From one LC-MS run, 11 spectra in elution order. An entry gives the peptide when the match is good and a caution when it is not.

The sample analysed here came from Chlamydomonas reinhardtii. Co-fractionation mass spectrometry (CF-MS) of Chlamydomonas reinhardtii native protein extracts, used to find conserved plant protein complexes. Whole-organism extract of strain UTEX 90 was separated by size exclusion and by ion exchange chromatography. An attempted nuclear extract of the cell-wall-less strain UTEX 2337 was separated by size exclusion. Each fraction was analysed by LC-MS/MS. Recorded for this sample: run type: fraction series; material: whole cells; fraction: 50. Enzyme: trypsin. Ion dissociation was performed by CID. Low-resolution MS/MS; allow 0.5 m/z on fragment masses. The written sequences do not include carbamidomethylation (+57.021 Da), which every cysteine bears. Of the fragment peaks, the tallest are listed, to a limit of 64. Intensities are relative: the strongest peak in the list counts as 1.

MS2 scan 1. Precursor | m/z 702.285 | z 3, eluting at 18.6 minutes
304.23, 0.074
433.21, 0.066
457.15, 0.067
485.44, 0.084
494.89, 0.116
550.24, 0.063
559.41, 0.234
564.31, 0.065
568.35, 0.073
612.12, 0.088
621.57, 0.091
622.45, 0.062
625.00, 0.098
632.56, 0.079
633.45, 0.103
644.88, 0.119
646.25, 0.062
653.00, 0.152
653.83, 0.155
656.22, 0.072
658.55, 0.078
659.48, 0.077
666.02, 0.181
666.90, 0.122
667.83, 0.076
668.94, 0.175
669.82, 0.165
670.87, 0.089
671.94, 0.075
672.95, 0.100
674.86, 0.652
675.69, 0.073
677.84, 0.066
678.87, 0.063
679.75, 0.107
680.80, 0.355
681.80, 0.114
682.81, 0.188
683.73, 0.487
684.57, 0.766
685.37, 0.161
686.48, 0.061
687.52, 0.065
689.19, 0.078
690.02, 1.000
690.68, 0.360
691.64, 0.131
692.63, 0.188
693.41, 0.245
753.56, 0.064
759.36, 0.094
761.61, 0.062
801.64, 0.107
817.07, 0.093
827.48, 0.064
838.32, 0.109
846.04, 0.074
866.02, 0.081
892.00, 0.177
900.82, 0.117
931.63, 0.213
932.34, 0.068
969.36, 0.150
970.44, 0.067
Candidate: ELMEHHQTEM(ox)EEMEER picked at isotope +1, 80%; alternatively ELMEHHQTEMEEM(ox)EER picked at isotope +1, 20%
Neutral mass: 2103.833 Da (M+1 peak)
Peak annotations for the first candidate: 304.23 y2, 433.21 y3, 564.31 y4, 693.41 y5, 969.36 y7, 801.64 y12^2, 866.02 y13^2, 931.63 y14^2, 621.57 y14^3, 568.35 b9^2, 900.82 b14^2, 759.36 b6-H2O, 494.89 b8-H2O^2, 559.41 b9-H2O^2, 892.00 b14-H2O^2, 970.44 y7 iso1

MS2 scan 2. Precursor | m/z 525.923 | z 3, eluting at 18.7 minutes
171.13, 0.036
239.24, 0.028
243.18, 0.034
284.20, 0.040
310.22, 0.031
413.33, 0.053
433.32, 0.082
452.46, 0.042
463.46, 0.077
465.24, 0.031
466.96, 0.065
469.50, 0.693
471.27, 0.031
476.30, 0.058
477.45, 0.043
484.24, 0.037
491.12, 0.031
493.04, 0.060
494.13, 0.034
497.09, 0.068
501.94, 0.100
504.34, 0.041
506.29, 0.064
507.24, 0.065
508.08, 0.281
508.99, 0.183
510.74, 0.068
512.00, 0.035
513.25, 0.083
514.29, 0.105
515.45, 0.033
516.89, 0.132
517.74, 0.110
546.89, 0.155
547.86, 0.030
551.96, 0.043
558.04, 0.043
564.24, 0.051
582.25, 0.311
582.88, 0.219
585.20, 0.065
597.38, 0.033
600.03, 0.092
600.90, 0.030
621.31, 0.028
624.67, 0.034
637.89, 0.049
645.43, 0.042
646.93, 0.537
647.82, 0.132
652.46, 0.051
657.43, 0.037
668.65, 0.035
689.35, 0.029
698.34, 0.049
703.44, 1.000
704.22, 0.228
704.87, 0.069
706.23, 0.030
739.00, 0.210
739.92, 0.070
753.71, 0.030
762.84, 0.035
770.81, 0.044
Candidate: VALEACTQ(deam)ARNEGR, 65%; alternatively VALEACTQARN(deam)EGR, 20%; alternatively something unlisted, 15%
Neutral mass: 1574.747 Da
Peak annotations for the first candidate: 546.89 y9^2, 582.25 y10^2, 646.93 y11^2, 703.44 y12^2, 469.50 y12^3, 739.00 y13^2, 171.13 b2, 284.20 b3, 413.33 b4, 484.24 b5

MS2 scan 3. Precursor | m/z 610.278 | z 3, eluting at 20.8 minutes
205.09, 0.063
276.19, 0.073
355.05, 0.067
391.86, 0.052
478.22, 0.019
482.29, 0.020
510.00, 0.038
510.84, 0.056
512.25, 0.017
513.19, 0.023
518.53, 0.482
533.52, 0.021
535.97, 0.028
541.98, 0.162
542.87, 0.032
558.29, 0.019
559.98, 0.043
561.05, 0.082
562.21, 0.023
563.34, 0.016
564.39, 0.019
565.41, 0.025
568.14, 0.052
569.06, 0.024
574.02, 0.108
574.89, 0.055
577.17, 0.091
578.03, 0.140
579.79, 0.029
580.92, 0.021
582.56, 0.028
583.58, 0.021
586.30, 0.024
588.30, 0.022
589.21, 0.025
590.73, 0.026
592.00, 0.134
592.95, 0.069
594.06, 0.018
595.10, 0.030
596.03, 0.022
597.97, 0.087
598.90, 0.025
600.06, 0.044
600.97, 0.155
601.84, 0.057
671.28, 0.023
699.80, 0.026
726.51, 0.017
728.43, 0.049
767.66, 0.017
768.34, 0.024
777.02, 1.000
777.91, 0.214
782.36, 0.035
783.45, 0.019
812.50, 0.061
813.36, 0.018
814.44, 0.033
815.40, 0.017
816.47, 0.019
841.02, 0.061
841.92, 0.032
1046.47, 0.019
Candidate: FGAPGGGEDEEPASATAHK picked at isotope +1, 99%
Bond coverage: 7 of 18
Neutral mass: 1827.812 Da (M+1 peak)
Residues whose order the peaks leave open: P4-G5, G7-E8, D9-E11, P12-K19
Peak annotations: 782.36 y8, 578.03 y11^2, 671.28 y13^2, 699.80 y14^2, 777.02 y16^2, 518.53 y16^3, 812.50 y17^2, 541.98 y17^3, 841.02 y18^2, 561.05 y18^3, 205.09 b2, 276.19 b3, 1046.47 b11, 783.45 y8 iso1

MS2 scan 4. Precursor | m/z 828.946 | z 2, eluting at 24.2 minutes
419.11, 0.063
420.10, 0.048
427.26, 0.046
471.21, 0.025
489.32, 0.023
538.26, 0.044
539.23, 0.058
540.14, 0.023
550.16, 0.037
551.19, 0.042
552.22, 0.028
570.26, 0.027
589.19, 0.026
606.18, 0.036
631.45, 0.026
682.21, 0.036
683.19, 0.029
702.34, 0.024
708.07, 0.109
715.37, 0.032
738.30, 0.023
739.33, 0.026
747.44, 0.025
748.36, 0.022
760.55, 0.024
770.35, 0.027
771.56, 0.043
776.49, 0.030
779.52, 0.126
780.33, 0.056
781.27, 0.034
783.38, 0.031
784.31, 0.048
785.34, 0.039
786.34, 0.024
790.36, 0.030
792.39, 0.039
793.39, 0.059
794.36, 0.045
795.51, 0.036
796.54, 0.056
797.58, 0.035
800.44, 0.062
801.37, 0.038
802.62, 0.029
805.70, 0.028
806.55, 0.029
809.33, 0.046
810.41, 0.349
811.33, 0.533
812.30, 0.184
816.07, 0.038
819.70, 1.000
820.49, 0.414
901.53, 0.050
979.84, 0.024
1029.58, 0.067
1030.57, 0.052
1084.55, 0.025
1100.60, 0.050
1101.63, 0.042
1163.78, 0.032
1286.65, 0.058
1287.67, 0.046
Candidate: QLKGEAGAAQAAAATAAR picked at isotope +1, 99%
Bond coverage: 9 of 17
Neutral mass: 1655.877 Da (M+1 peak)
Residues whose order the peaks leave open: Q1-L2, G7-A8, A9-Q10, A14-R18
Peak annotations: 489.32 y5, 631.45 y7, 702.34 y8, 901.53 y10, 1029.58 y12, 1100.60 y13, 1286.65 y15, 708.07 y16^2, 427.26 b4, 538.26 b5-H2O, 539.23 b5-NH3, 738.30 b8-NH3, 819.70 parent-H2O^2, 540.14 b5-NH3 iso1, 1030.57 y12 iso1, 1101.63 y13 iso1, 1287.67 y15 iso1

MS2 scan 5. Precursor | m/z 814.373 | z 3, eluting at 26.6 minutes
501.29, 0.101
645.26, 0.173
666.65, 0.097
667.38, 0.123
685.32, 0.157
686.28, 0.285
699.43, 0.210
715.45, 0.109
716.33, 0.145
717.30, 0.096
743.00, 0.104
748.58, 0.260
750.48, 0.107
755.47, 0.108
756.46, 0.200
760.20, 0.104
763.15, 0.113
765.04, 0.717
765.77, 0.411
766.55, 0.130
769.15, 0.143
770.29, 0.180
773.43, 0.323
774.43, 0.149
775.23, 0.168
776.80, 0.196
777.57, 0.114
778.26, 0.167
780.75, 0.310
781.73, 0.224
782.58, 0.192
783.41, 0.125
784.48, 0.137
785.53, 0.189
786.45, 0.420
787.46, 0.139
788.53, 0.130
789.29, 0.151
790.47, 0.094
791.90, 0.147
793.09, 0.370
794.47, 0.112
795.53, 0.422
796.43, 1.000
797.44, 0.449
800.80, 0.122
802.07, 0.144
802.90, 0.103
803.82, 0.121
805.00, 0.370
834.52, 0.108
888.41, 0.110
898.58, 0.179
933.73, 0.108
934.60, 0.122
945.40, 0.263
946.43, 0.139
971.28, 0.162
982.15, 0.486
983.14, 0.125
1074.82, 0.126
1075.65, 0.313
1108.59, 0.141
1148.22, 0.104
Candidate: YKGEPHVCITM(ox)YGDGAANQGQK picked at isotope +1, 90%
Bond coverage: 8 of 21
Neutral mass: 2440.097 Da (M+1 peak)
Residues whose order the peaks leave open: Y1-E4, P5-C8, I9-M11, A17-K22
Peak annotations: 645.26 y6, 716.33 y7, 773.43 y8, 888.41 y9, 945.40 y10, 1108.59 y11, 982.15 y18^2, 971.28 b8, 748.58 b12^2, 776.80 b13^2, 834.52 b14^2, 898.58 b16^2, 933.73 y17^2 or b17^2, 774.43 y8 iso1, 946.43 y10 iso1

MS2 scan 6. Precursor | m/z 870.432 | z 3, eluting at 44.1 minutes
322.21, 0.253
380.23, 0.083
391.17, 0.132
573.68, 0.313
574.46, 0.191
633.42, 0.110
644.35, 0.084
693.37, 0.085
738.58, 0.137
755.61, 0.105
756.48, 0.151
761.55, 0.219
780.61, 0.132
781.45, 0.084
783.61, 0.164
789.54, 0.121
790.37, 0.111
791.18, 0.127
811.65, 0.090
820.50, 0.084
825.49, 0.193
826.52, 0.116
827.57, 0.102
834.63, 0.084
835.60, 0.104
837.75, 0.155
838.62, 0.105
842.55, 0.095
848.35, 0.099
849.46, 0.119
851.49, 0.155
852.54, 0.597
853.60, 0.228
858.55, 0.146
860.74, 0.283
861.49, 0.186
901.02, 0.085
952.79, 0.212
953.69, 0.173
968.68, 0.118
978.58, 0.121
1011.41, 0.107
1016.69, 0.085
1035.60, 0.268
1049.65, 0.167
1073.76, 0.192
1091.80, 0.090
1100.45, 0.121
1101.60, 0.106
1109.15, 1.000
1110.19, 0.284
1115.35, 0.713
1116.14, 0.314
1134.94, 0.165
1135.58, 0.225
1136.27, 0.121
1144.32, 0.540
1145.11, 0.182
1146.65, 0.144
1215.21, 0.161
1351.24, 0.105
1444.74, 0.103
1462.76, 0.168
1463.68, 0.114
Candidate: EIHPNLPTFPSNDPSSNKPVDFR picked at isotope +1, 85%; alternatively something unlisted, 15%
Bond coverage: 4 of 22
Neutral mass: 2608.274 Da (M+1 peak)
Residues whose order the peaks leave open: E1-H3, P4-N17, P19-D21, F22-R23
Peak annotations: 322.21 y2, 633.42 y5, 761.55 y6, 1115.35 y20^2, 380.23 b3, 1144.32 b21^2, 573.68 b10^2 or y10^2, 780.61 y14^2 or b14^2, 858.55 y7-NH3 or b16-H2O^2, 1049.65 y9 or b9, 1146.65 y10 or b10, 1444.74 b13-H2O or y13-H2O, 1462.76 y13 or b13

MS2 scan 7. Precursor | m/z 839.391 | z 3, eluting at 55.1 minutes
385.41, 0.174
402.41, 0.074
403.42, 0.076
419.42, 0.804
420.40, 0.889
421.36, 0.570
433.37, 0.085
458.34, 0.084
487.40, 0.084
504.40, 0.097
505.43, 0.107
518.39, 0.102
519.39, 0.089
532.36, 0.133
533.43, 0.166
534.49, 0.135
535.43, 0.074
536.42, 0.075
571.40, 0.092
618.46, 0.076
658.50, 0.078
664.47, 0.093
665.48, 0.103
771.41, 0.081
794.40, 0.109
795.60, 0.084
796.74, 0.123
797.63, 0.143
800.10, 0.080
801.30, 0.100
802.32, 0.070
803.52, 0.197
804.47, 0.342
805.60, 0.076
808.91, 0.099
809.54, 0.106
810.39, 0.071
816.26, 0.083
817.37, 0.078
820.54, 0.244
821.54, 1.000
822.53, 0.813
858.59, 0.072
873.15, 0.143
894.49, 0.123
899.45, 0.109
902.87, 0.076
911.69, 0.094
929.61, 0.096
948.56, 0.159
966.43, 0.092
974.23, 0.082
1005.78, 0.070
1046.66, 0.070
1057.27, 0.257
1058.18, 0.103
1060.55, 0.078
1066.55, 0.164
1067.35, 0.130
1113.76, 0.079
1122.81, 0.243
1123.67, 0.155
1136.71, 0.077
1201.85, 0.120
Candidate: SYEYEVQWANTAADQTSWLPR picked at isotope +1, 45%; alternatively something unlisted, 55%
Neutral mass: 2515.151 Da (M+1 peak)
Peak annotations: 385.41 y3, 571.40 y4, 658.50 y5, 808.91 y14^2, 873.15 y15^2, 771.41 b6, 899.45 b7, 929.61 b16^2, 1122.81 b19^2, 800.10 y14-H2O^2

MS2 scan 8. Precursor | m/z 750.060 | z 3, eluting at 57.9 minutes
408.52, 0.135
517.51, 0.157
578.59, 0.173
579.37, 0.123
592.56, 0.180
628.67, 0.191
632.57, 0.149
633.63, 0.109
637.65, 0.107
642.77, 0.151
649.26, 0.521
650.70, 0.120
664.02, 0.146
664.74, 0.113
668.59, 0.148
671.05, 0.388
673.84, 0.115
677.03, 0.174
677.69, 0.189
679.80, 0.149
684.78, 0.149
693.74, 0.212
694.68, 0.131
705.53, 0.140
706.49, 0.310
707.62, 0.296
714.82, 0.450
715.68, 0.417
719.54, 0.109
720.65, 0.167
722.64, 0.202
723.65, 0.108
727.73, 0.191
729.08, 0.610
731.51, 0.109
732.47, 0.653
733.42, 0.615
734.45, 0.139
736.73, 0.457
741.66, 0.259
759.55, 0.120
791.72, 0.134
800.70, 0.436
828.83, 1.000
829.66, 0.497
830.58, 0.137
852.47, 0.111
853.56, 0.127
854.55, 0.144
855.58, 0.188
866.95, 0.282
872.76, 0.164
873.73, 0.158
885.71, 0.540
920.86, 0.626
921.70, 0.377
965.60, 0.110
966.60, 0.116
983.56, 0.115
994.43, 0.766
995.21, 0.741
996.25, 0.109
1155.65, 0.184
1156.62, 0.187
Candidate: M(ox)LFALGWEKPWIEQIVDR picked at isotope +1, 90%; alternatively M(ox)LFALGWEKPWIEQ(deam)IVDR, 5%
Bond coverage: 6 of 17
Neutral mass: 2247.158 Da (M+1 peak)
Residues whose order the peaks leave open: M1-L2, A4-L5, W7-K9, P10-I12, E13-R18
Peak annotations for the first candidate: 759.55 y6, 1155.65 y9, 578.59 y9^2, 828.83 y13^2, 920.86 y15^2, 994.43 y16^2, 649.26 b6

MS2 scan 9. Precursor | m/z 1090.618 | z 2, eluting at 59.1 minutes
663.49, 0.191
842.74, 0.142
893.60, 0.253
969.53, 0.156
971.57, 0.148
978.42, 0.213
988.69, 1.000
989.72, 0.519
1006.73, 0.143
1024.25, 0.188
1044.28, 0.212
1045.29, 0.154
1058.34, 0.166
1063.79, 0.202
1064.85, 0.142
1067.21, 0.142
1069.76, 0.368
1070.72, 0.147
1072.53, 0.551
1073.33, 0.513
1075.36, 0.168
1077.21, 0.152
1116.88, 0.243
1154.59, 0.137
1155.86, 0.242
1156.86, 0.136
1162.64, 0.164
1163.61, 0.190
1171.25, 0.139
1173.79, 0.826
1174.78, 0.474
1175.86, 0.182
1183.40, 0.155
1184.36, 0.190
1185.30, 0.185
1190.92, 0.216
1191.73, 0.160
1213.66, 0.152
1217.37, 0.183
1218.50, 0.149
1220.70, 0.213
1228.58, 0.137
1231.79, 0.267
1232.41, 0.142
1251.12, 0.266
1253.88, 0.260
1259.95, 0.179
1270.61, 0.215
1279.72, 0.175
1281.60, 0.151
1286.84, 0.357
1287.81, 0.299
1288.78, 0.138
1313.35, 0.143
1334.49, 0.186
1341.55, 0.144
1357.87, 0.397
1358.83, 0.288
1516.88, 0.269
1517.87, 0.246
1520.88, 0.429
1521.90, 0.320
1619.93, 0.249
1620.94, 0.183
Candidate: EIGFIVYALGKPLDQFLQK picked at isotope +1, 99%
Bond coverage: 8 of 18
Neutral mass: 2179.221 Da (M+1 peak)
Residues whose order the peaks leave open: E1-I5, P12-D14, Q15-K19
Peak annotations: 663.49 y5, 988.69 y8, 1173.79 y10, 1286.84 y11, 1357.87 y12, 1520.88 y13, 1619.93 y14, 893.60 b8, 1006.73 b9, 1063.79 b10, 1516.88 b14, 971.57 y8-NH3, 989.72 y8 iso1, 1064.85 b10 iso1, 1174.78 y10 iso1, 1287.81 y11 iso1, 1358.83 y12 iso1, 1517.87 b14 iso1, 1521.90 y13 iso1, 1620.94 y14 iso1

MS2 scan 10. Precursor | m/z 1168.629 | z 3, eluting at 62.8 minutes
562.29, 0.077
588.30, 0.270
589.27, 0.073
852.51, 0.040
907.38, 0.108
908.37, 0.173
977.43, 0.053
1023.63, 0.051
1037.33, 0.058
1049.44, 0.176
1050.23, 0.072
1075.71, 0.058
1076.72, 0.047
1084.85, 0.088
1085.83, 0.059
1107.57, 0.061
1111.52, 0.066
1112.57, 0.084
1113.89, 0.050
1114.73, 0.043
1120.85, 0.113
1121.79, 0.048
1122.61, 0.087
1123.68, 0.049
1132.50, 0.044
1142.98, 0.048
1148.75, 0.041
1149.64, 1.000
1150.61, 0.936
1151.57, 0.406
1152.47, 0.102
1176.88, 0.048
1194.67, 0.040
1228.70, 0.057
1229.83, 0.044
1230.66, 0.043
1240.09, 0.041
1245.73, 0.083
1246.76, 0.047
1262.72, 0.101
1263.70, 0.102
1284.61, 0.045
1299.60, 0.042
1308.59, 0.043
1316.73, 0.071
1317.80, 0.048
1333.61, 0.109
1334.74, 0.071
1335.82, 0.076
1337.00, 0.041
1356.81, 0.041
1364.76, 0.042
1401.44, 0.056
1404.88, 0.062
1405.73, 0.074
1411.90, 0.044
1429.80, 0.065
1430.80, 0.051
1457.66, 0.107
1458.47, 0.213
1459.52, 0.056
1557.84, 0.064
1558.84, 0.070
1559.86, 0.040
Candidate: TSMIAGQTLQTLALQGGVVNLAAIPGFFLPPSCK picked at isotope +3, 50%; alternatively TSMIAGQTLQTLALQGGVVN(deam)LAAIPGFFLPPSCK picked at isotope +2, 25%; alternatively TSMIAGQTLQTLALQ(deam)GGVVNLAAIPGFFLPPSCK picked at isotope +2, 5%; alternatively TSMIAGQTLQ(deam)TLALQGGVVNLAAIPGFFLPPSCK picked at isotope +2, 5%
Neutral mass: 3502.865 Da (M+3 peak)
Peak annotations for the first candidate: 588.30 y5, 1149.64 y10, 1262.72 y11, 1333.61 y12, 1404.88 y13, 1245.73 b12, 1429.80 b14, 1557.84 b15, 1049.44 b21^2, 1084.85 b22^2, 1457.66 b29^2, 1228.70 b12-NH3, 1411.90 b14-H2O, 589.27 y5 iso1, 1229.83 b12-NH3 iso1, 1246.76 b12 iso1, 1334.74 y12 iso1, 1430.80 b14 iso1, 1558.84 b15 iso1

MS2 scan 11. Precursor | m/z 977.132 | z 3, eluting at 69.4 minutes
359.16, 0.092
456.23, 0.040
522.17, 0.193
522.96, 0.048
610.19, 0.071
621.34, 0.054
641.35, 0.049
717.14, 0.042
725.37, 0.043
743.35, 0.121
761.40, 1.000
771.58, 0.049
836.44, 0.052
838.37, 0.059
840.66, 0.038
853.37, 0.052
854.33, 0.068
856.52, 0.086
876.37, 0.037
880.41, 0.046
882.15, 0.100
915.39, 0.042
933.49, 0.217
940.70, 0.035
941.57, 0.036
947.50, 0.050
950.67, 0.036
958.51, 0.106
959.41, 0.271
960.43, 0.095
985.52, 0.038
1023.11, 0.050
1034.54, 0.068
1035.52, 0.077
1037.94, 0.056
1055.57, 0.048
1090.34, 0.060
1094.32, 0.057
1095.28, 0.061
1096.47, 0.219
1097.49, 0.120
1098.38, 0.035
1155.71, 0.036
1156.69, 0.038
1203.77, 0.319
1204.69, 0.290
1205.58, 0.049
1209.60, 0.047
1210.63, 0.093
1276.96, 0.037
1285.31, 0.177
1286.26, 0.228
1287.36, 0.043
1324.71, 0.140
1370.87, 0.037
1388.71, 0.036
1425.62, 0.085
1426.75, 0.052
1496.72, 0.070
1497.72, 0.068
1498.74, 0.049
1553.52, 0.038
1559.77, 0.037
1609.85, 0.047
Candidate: VIENANVIMATYQDEAMGDIQVYPDK picked at isotope +2, 90%
Bond coverage: 10 of 25
Neutral mass: 2928.374 Da (M+2 peak)
Residues whose order the peaks leave open: V1-N4, A5-N6, V7-I8, M9-A10, Y12-A16, G18-Q21, P24-K26
Peak annotations: 359.16 y3, 522.17 y4, 621.34 y5, 1034.54 y9, 1037.94 y18^2, 456.23 b4, 641.35 b6, 853.37 b8, 1055.57 b10, 1156.69 b11, 882.15 b16^2, 947.50 b17^2, 1203.77 b22^2, 1285.31 b23^2, 959.41 y8-H2O, 836.44 b8-NH3, 1324.71 b24-H2O^2, 960.43 y8-H2O iso1